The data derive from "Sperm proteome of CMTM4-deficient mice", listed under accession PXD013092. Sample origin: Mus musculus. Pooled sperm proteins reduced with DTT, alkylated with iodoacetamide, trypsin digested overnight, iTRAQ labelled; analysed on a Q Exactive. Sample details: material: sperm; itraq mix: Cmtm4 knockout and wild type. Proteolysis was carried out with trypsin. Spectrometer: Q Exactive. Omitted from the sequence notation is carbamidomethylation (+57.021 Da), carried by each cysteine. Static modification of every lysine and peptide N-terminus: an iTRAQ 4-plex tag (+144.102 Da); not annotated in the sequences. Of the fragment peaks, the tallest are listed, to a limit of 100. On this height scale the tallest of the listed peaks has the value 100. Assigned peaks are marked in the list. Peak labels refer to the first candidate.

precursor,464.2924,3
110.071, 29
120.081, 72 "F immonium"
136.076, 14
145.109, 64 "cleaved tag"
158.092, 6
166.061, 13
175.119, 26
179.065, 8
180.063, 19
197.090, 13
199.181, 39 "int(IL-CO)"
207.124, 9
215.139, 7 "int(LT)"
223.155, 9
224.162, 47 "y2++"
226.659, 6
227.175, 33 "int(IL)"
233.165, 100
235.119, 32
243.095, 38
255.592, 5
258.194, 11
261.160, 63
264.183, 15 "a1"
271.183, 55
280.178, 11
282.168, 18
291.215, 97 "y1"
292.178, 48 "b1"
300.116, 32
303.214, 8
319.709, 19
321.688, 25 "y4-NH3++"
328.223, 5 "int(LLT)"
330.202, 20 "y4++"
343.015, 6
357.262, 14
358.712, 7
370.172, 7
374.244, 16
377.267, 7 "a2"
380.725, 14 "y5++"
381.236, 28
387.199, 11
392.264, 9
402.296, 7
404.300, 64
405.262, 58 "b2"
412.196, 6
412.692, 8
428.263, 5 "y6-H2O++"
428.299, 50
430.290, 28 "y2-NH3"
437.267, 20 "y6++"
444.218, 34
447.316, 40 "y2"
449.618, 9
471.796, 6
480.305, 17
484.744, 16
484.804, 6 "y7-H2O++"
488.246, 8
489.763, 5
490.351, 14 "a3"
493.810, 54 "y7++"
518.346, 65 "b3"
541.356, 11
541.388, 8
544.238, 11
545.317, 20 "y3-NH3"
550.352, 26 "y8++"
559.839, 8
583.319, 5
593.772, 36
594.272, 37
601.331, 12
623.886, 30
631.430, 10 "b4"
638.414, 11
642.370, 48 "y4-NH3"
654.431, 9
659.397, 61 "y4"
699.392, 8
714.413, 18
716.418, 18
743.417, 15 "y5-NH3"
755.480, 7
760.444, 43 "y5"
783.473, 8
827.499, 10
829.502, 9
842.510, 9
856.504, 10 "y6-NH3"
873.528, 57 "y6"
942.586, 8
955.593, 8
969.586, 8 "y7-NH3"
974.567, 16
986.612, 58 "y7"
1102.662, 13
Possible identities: {"FILLTPDRK": 0.99}
PTMs: only the fixed ones | Monoisotopic mass: 1389.8588 Da | Error: -2.4 ppm | Share of listed intensity explained: 49% | Backbone bonds with an ion: 7 of 8 | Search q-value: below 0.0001 | Precursor neutral mass: 1389.855 Da